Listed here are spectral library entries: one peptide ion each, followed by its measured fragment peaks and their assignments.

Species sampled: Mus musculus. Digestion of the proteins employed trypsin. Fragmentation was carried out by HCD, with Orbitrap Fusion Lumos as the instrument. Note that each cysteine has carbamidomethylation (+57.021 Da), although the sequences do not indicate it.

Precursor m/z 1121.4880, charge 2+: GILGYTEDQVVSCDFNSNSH
#1 [120.081, 16] immonium F
#2 [136.076, 29] immonium Y
#3 [143.117, 18] a2
#4 [156.076, 30] y1
#5 [167.093, 10]
#6 [171.113, 22] b2
#7 [171.149, 10]
#8 [175.119, 19]
#9 [178.060, 14]
#10 [178.288, 27]
#11 [183.148, 12]
#12 [188.143, 12]
#13 [195.088, 32]
#14 [228.134, 12] internal QV
#15 [243.108, 22] y2
#16 [261.160, 16]
#17 [267.110, 14]
#18 [284.203, 16]
#19 [289.156, 14]
#20 [341.210, 18]
#21 [357.154, 14] y3
#22 [391.187, 14]
#23 [435.224, 17] internal LGYT
#24 [444.184, 21] y4
#25 [511.286, 13]
#26 [558.233, 27] y5
#27 [705.293, 28] y6
#28 [820.330, 25] y7
#29 [895.311, 15]
#30 [980.353, 37] y8
#31 [1024.497, 18]
#32 [1050.356, 32] y9-NH3
#33 [1067.381, 100] y9
#34 [1166.461, 69] y10
#35 [1265.513, 33] y11
#36 [1376.546, 22] y12-NH3
#37 [1508.655, 19]
#38 [1637.646, 16] y14
#39 [1708.834, 23]
#40 [1738.728, 18] y15
Posterior probability: 0.99

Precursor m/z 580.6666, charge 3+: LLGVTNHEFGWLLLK
#1 [120.081, 100] immonium F
#2 [129.102, 26] y1-H2O
#3 [136.076, 10]
#4 [147.113, 23] y1
#5 [173.128, 22]
#6 [175.119, 15]
#7 [187.072, 13]
#8 [199.181, 90] a2
#9 [201.124, 21]
#10 [207.113, 14]
#11 [219.149, 31]
#12 [227.176, 25] b2
#13 [235.109, 18]
#14 [246.127, 11]
#15 [260.198, 24] y2
#16 [272.172, 53]
#17 [286.141, 12]
#18 [330.182, 28]
#19 [371.238, 23]
#20 [373.278, 11] y3
#21 [497.271, 10] b9-H2O^2+
#22 [497.767, 15]
#23 [508.299, 46]
#24 [509.292, 17]
#25 [554.310, 25]
#26 [571.802, 14]
#27 [572.319, 14]
#28 [621.383, 22]
#29 [629.329, 11]
#30 [638.297, 10]
#31 [644.374, 13]
#32 [646.841, 15]
#33 [647.342, 48]
#34 [679.367, 11] y11^2+
#35 [679.871, 19]
#36 [696.881, 14]
#37 [697.373, 21]
#38 [729.430, 9]
#39 [740.406, 11]
#40 [748.904, 11] y13-NH3^2+
#41 [749.401, 12] y13-NH3^2+ iso1
#42 [750.423, 22]
#43 [751.418, 34]
#44 [752.410, 14]
#45 [757.409, 41] y13^2+
#46 [757.912, 93]
#47 [805.429, 10] y14-NH3^2+
#48 [813.945, 17] y14^2+
#49 [814.447, 54]
#50 [876.519, 11] y7
#51 [936.498, 10]
#52 [937.501, 18]
#53 [993.523, 33] b9-H2O
#54 [994.521, 59]
#55 [1005.569, 16] y8
#56 [1022.510, 10]
#57 [1028.448, 14]
#58 [1107.604, 23]
#59 [1141.535, 18]
#60 [1142.556, 24]
#61 [1143.624, 10]
#62 [1254.613, 16] b11
#63 [1255.623, 21] b11 iso1
#64 [1293.661, 23]
Posterior probability: 0.99